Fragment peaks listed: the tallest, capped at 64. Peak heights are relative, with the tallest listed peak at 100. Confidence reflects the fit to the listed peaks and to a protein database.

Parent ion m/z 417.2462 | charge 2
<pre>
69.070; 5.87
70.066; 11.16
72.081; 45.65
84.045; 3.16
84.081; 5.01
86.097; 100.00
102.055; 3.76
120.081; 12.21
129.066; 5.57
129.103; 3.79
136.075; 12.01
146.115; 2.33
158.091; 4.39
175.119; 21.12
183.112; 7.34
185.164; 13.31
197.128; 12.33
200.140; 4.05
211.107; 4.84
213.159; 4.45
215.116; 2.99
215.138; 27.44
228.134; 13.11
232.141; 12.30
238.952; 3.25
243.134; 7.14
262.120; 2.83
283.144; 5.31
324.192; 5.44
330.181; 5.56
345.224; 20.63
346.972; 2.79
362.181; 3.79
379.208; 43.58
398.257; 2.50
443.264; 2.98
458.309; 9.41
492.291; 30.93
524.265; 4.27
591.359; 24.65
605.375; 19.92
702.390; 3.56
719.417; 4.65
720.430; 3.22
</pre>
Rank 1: EIVIFGR
Confidence: confident, 99%
Modifications: none
Elemental formula: C39H64N10O10
Precursor mass error: -3.4 ppm
Cleavages seen: 5 of 6
From protein: Spermatogenesis-associated protein 20-like TRX domain-containing protein (BATR1942_18470, A0ABM5M3A2)
Residues: 604-610
Observed mass: 832.478 Da
Order not fixed by the main ion series: E1-I2
Assignments: 72.08 [imm(V)]; 84.05 [imm(E-H2O)]; 86.10 [imm(L/I)]; 102.06 [a1]; 120.08 [imm(F)]; 158.09 [y1-NH3]; 175.12 [y1]; 185.16 [internal IV-CO]; 213.16 [internal IV]; 215.12 [y2-NH3]; 215.14 [a2]; 232.14 [y2]; 243.13 [b2]; 324.19 [b3-H2O]; 362.18 [y3-NH3]; 379.21 [y3]; 492.29 [y4]; 591.36 [y5]

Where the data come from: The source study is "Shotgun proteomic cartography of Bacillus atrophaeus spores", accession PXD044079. Sample: Bacillus atrophaeus ATCC 9372. The proteins had been digested by trypsin. Spectrometer: Q Exactive HF.